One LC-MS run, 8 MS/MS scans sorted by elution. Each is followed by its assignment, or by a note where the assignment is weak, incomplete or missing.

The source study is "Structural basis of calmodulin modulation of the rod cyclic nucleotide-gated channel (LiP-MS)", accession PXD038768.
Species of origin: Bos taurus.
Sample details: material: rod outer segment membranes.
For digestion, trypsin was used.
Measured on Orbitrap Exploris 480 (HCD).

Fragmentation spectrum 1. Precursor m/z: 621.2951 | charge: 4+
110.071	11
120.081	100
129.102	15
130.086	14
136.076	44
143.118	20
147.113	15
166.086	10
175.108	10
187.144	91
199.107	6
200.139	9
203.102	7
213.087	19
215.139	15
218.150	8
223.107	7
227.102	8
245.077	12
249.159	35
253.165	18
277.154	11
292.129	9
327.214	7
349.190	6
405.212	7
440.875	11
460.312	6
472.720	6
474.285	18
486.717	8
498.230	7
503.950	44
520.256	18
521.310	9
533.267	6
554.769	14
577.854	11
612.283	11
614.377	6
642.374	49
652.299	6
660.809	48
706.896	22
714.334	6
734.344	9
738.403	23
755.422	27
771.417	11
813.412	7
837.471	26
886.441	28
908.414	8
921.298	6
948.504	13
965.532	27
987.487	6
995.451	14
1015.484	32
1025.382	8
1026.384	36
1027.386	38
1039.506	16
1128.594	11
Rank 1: (cam)-LRFPAEDEFPDLSGHNNHMAK (70%)
Identified fragments:
110.071	11	Imm-H
120.081	100	Imm-F
129.102	15	y(1)-H2O
130.086	14	y(1)-NH3
136.076	44	?
143.118	20	a(1)
147.113	15	y(1)
166.086	10	?
175.108	10	?
187.144	91	?
199.107	6	?
200.139	9	y(2)-H2O
203.102	7	?
213.087	19	?
215.139	15	?
218.150	8	y(2)
223.107	7	?
227.102	8	?
245.077	12	?
249.159	35	?
253.165	18	?
277.154	11	?
292.129	9	?
327.214	7	b(2)
349.190	6	y(3)
405.212	7	?
440.875	11	y(12)+++
460.312	6	?
472.720	6	?
474.285	18	b(3)
486.717	8	?
498.230	7	y(9)++
503.950	44	?
520.256	18	?
521.310	9	?
533.267	6	?
554.769	14	y(10)++
577.854	11	?
612.283	11	y(11)++
614.377	6	a(5)
642.374	49	b(5)
652.299	6	y(12)-NH3++
660.809	48	y(12)++
706.896	22	?
714.334	6	y(6)
734.344	9	y(13)++
738.403	23	?
755.422	27	?
771.417	11	b(6)
813.412	7	?
837.471	26	?
886.441	28	b(7)
908.414	8	y(8)
921.298	6	?
948.504	13	?
965.532	27	?
987.487	6	a(8)
995.451	14	y(9)
1015.484	32	b(8)
1025.382	8	?
1026.384	36	?
1027.386	38	?
1039.506	16	?
1128.594	11	?

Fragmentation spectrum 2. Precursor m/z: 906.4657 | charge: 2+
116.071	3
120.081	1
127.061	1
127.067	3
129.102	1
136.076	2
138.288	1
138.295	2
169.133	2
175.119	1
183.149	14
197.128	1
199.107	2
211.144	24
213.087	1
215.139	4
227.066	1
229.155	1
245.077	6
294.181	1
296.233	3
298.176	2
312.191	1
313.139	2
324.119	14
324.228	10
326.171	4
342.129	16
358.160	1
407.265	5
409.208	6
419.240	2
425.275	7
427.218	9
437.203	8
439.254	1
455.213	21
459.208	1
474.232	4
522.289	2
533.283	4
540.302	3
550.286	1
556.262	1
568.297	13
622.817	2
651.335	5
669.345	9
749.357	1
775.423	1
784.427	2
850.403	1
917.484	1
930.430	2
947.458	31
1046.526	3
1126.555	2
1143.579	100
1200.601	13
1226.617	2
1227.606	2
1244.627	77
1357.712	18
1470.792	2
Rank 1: EDPLLTPVPTSENPFR (60%) or EDPLITPVPTSENPFR (15%)
Identified fragments, taking the likeliest candidate:
116.071	3	?
120.081	1	Imm-F
127.061	1	?
127.067	3	?
129.102	1	?
136.076	2	?
138.288	1	?
138.295	2	?
169.133	2	internal-PV-CO
175.119	1	y(1)
183.149	14	internal-PL-CO
197.128	1	internal-PV
199.107	2	internal-TP
211.144	24	internal-PL
213.087	1	internal-DP
215.139	4	internal-LT
227.066	1	b(2)-H2O
229.155	1	?
245.077	6	b(2)
294.181	1	internal-PVP
296.233	3	?
298.176	2	internal-TPV
312.191	1	internal-LTP
313.139	2	?
324.119	14	b(3)-H2O
324.228	10	internal-PLL
326.171	4	internal-DPL
342.129	16	b(3)
358.160	1	?
407.265	5	?
409.208	6	?
419.240	2	y(3)
425.275	7	internal-PLLT
427.218	9	a(4)
437.203	8	b(4)-H2O
439.254	1	internal-DPLL
455.213	21	b(4)
459.208	1	?
474.232	4	y(8)++
522.289	2	?
533.283	4	y(4)
540.302	3	a(5)
550.286	1	b(5)-H2O
556.262	1	?
568.297	13	b(5)
622.817	2	y(11)++
651.335	5	b(6)-H2O
669.345	9	b(6)
749.357	1	y(6)
775.423	1	y(14)-H2O++
784.427	2	y(14)++
850.403	1	y(7)
917.484	1	?
930.430	2	y(8)-NH3
947.458	31	y(8)
1046.526	3	y(9)
1126.555	2	y(10)-NH3
1143.579	100	y(10)
1200.601	13	?
1226.617	2	y(11)-H2O
1227.606	2	y(11)-NH3
1244.627	77	y(11)
1357.712	18	y(12)
1470.792	2	y(13)

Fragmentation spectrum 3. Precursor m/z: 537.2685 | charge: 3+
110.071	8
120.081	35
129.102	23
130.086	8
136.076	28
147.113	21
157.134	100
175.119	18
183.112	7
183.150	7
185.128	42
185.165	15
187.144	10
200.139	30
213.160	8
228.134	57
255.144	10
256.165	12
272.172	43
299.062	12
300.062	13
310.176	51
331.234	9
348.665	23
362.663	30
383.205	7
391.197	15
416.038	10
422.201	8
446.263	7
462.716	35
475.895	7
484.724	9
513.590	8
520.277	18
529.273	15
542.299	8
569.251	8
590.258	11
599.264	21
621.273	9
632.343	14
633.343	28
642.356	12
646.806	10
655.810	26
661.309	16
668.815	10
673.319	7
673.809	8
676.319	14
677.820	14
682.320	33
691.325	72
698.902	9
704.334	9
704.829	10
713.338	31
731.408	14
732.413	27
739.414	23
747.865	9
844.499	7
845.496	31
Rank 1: ALALSTEFPLQEPR with a calcium ion in place of two protons (+37.947 Da); the site is not settled (90%)
Identified fragments:
110.071	8	?
120.081	35	Imm-F
129.102	23	?
130.086	8	?
136.076	28	?
147.113	21	?
157.134	100	a(2)
175.119	18	y(1)
183.112	7	?
183.150	7	?
185.128	42	b(2)
185.165	15	?
187.144	10	?
200.139	30	?
213.160	8	?
228.134	57	?
255.144	10	y(2)-NH3
256.165	12	b(3)
272.172	43	y(2)
299.062	12	?
300.062	13	?
310.176	51	?
331.234	9	?
348.665	23	?
362.663	30	?
383.205	7	y(3)-H2O
391.197	15	?
416.038	10	?
422.201	8	?
446.263	7	?
462.716	35	?
475.895	7	y(12)+++
484.724	9	?
513.590	8	y(13)+++
520.277	18	?
529.273	15	y(4)
542.299	8	?
569.251	8	y(9)-NH3++
590.258	11	?
599.264	21	?
621.273	9	y(10)++
632.343	14	?
633.343	28	?
642.356	12	y(5)
646.806	10	?
655.810	26	?
661.309	16	?
668.815	10	y(11)-H2O++
673.319	7	?
673.809	8	?
676.319	14	?
677.820	14	y(11)++
682.320	33	?
691.325	72	?
698.902	9	?
704.334	9	y(12)-H2O++
704.829	10	y(12)-NH3++
713.338	31	y(12)++
731.408	14	?
732.413	27	?
739.414	23	y(6)
747.865	9	?
844.499	7	?
845.496	31	?

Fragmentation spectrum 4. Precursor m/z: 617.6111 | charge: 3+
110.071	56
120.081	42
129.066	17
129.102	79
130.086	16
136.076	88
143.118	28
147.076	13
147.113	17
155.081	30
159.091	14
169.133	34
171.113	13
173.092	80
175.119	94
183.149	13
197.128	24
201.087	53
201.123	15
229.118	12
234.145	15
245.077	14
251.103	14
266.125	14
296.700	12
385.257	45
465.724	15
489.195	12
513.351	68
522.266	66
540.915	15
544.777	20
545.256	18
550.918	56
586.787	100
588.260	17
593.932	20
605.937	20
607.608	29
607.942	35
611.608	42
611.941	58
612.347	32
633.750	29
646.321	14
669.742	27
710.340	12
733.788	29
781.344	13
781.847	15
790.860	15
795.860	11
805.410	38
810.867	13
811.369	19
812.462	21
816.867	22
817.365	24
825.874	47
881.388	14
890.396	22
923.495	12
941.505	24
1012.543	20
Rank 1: AEASWQFFMSDKPLR plus a calcium ion in place of two protons (+37.947 Da), site not determined (30%)
Identified fragments:
110.071	56	?
120.081	42	Imm-F
129.066	17	?
129.102	79	?
130.086	16	?
136.076	88	?
143.118	28	?
147.076	13	?
147.113	17	?
155.081	30	?
159.091	14	Imm-W
169.133	34	?
171.113	13	?
173.092	80	a(2)
175.119	94	y(1)
183.149	13	?
197.128	24	?
201.087	53	b(2)
201.123	15	?
229.118	12	?
234.145	15	?
245.077	14	?
251.103	14	?
266.125	14	?
296.700	12	?
385.257	45	y(3)
465.724	15	?
489.195	12	?
513.351	68	y(4)
522.266	66	?
540.915	15	?
544.777	20	?
545.256	18	?
550.918	56	y(13)+++
586.787	100	?
588.260	17	?
593.932	20	y(14)+++
605.937	20	?
607.608	29	?
607.942	35	?
611.608	42	p-H2O+++
611.941	58	p-NH3+++
612.347	32	?
633.750	29	?
646.321	14	?
669.742	27	?
710.340	12	?
733.788	29	b(12)++
781.344	13	y(12)-H2O++
781.847	15	y(12)-NH3++
790.860	15	?
795.860	11	?
805.410	38	?
810.867	13	?
811.369	19	?
812.462	21	?
816.867	22	y(13)-H2O++
817.365	24	y(13)-NH3++
825.874	47	y(13)++
881.388	14	y(14)-H2O++
890.396	22	y(14)++
923.495	12	?
941.505	24	?
1012.543	20	?

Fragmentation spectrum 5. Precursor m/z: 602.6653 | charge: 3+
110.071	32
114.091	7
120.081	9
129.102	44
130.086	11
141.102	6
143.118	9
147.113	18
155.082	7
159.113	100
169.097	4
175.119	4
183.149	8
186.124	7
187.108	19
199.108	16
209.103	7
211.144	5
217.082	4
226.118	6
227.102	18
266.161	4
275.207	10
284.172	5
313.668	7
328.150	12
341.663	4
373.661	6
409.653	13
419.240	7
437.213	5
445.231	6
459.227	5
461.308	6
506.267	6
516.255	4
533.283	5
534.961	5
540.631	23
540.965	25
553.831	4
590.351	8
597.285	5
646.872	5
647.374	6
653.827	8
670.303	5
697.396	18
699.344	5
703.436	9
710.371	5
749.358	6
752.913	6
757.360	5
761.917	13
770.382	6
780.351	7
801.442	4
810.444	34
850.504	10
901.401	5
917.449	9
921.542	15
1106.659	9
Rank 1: no confident match

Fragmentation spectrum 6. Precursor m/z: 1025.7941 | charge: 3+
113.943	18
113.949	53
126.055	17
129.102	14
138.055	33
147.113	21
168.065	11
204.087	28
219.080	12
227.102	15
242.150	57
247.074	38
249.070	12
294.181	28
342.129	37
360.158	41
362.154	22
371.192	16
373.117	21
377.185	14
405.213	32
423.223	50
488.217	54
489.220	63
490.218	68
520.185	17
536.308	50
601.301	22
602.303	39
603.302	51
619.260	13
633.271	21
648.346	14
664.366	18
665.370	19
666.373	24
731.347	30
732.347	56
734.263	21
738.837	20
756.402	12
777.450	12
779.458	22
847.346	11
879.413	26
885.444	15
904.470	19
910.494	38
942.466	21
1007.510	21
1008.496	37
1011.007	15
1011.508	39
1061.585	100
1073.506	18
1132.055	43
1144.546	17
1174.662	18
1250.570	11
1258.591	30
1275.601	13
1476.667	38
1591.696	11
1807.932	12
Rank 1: YLH(cam)TALEGMANPEDPEC(cam)ESEGWLLEK (30%)
Identified fragments:
113.943	18	?
113.949	53	?
126.055	17	?
129.102	14	y(1)-H2O
138.055	33	?
147.113	21	y(1)
168.065	11	?
204.087	28	?
219.080	12	?
227.102	15	?
242.150	57	?
247.074	38	?
249.070	12	?
294.181	28	?
342.129	37	?
360.158	41	?
362.154	22	?
371.192	16	?
373.117	21	?
377.185	14	?
405.213	32	?
423.223	50	?
488.217	54	?
489.220	63	?
490.218	68	?
520.185	17	?
536.308	50	?
601.301	22	?
602.303	39	?
603.302	51	?
619.260	13	?
633.271	21	?
648.346	14	?
664.366	18	?
665.370	19	?
666.373	24	?
731.347	30	?
732.347	56	?
734.263	21	?
738.837	20	y(12)++
756.402	12	b(6)
777.450	12	?
779.458	22	?
847.346	11	?
879.413	26	?
885.444	15	b(7)
904.470	19	?
910.494	38	?
942.466	21	b(8)
1007.510	21	?
1008.496	37	?
1011.007	15	?
1011.508	39	?
1061.585	100	?
1073.506	18	b(9)
1132.055	43	?
1144.546	17	b(10)
1174.662	18	?
1250.570	11	y(10)
1258.591	30	b(11)
1275.601	13	?
1476.667	38	y(12)
1591.696	11	y(13)
1807.932	12	?

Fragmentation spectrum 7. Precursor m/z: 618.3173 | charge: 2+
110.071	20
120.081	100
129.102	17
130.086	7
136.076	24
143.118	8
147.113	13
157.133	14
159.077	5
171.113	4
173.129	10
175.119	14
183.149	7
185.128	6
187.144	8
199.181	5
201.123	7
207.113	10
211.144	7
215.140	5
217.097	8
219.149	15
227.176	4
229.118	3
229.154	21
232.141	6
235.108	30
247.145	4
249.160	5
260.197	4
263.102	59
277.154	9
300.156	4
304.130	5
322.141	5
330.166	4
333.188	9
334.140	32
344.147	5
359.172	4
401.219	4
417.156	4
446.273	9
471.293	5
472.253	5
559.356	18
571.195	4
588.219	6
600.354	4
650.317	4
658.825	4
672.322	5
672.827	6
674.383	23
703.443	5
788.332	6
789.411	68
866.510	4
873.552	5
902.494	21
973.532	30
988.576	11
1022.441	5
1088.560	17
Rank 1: FDAIDDLLTGR (99%)
Identified fragments:
110.071	20	?
120.081	100	Imm-F
129.102	17	?
130.086	7	?
136.076	24	?
143.118	8	?
147.113	13	?
157.133	14	internal-AI-CO
159.077	5	internal-TG
171.113	4	?
173.129	10	?
175.119	14	y(1)
183.149	7	?
185.128	6	internal-AI
187.144	8	internal-LT-CO
199.181	5	internal-LL-CO
201.123	7	internal-ID-CO
207.113	10	?
211.144	7	?
215.140	5	internal-LT
217.097	8	?
219.149	15	?
227.176	4	internal-LL
229.118	3	internal-ID
229.154	21	?
232.141	6	y(2)
235.108	30	a(2)
247.145	4	?
249.160	5	?
260.197	4	?
263.102	59	b(2)
277.154	9	?
300.156	4	internal-DAI
304.130	5	?
322.141	5	?
330.166	4	?
333.188	9	y(3)
334.140	32	b(3)
344.147	5	internal-IDD
359.172	4	?
401.219	4	?
417.156	4	?
446.273	9	y(4)
471.293	5	?
472.253	5	?
559.356	18	y(5)
571.195	4	?
588.219	6	?
600.354	4	?
650.317	4	?
658.825	4	?
672.322	5	?
672.827	6	?
674.383	23	y(6)
703.443	5	?
788.332	6	?
789.411	68	y(7)
866.510	4	?
873.552	5	?
902.494	21	y(8)
973.532	30	y(9)
988.576	11	?
1022.441	5	?
1088.560	17	y(10)

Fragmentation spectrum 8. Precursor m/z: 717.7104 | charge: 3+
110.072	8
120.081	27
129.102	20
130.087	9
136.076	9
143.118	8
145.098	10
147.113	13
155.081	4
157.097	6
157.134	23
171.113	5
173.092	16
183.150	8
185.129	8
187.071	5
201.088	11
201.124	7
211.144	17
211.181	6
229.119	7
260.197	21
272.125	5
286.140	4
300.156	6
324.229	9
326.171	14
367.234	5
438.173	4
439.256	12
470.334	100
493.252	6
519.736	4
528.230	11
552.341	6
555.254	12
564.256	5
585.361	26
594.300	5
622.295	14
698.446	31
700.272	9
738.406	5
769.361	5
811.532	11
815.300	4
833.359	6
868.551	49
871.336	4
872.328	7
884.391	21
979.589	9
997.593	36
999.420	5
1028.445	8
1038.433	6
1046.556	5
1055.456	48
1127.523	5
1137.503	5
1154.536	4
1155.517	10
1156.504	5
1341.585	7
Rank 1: ALGNHEFDNGVEGLIDPLLK (99%)
Identified fragments:
110.072	8	Imm-H
120.081	27	Imm-F
129.102	20	y(1)-H2O
130.087	9	y(1)-NH3
136.076	9	?
143.118	8	internal-LG-CO
145.098	10	?
147.113	13	y(1)
155.081	4	?
157.097	6	internal-GV
157.134	23	a(2)
171.113	5	internal-LG
173.092	16	?
183.150	8	internal-PL-CO
185.129	8	b(2)
187.071	5	internal-EG
201.088	11	?
201.124	7	internal-VE-CO
211.144	17	internal-PL
211.181	6	?
229.119	7	internal-VE
260.197	21	y(2)
272.125	5	?
286.140	4	internal-GVE
300.156	6	internal-EGL
324.229	9	internal-PLL
326.171	14	internal-IDP
367.234	5	?
438.173	4	internal-GNHE
439.256	12	internal-LIDP
470.334	100	y(4)
493.252	6	b(5)
519.736	4	?
528.230	11	b(10)++
552.341	6	?
555.254	12	?
564.256	5	?
585.361	26	y(5)
594.300	5	a(6)
622.295	14	b(6)
698.446	31	y(6)
700.272	9	?
738.406	5	?
769.361	5	b(7)
811.532	11	y(7)
815.300	4	?
833.359	6	?
868.551	49	y(8)
871.336	4	?
872.328	7	?
884.391	21	b(8)
979.589	9	y(9)-H2O
997.593	36	y(9)
999.420	5	?
1028.445	8	?
1038.433	6	b(10)-NH3
1046.556	5	?
1055.456	48	b(10)
1127.523	5	?
1137.503	5	b(11)-NH3
1154.536	4	?
1155.517	10	?
1156.504	5	?
1341.585	7	?